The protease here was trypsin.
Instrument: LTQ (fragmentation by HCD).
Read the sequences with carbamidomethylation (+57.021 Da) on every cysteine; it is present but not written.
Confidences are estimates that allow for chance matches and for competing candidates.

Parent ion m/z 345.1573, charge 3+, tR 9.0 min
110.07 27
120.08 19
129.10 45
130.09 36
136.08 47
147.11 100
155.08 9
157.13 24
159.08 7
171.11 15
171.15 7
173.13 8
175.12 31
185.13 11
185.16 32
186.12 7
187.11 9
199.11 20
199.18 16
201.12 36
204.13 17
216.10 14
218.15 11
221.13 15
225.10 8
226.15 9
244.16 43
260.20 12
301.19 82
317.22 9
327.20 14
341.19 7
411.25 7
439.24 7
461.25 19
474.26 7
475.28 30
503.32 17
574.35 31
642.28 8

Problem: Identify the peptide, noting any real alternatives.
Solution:
1. DLYDADHGK, probability 0.98

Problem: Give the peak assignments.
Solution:
imm H: 110.07
y1-H2O: 129.10
y1-NH3: 130.09
imm Y: 136.08
y1: 147.11
y2-H2O: 186.12
y2-NH3: 187.11
a2: 201.12
y2: 204.13
y3: 341.19
y6: 642.28

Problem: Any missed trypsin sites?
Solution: No.